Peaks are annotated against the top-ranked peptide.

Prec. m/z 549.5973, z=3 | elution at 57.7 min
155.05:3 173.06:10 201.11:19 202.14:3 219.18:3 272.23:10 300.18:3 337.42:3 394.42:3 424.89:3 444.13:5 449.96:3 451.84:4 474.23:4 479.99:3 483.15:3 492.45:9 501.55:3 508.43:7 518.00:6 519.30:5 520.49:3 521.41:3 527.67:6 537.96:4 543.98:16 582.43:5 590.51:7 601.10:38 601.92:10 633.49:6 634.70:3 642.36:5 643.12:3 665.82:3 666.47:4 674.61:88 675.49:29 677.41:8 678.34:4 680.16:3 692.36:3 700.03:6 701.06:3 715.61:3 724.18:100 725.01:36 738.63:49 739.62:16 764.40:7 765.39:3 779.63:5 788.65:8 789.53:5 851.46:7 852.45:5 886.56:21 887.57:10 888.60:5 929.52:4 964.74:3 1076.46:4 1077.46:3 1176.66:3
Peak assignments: a2 (173.06) | b2 (201.11) | y2 (272.23) | b3 (300.18) | y7++ (451.84) | y8++ (508.43) | y10++ (601.10) | y11++ (674.61) | y12++ (724.18) | y13++ (788.65)
Top candidate: AEVFNALDDDREPR (confidence 99%)
Mods: none; Chemical formula: C69H107N21O26; Cleavages seen: 7 of 13; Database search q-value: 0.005

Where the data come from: This one is from Homo sapiens. Recorded for this sample: strain: HEK293 Flp-In T-REx; material: centrosome-nucleus complexes; extract: streptavidin pull-down (BioID). Digested with trypsin. MS/MS on Orbitrap Fusion, fragmentation by CID. MS2 resolution: low (0.5 m/z tolerance).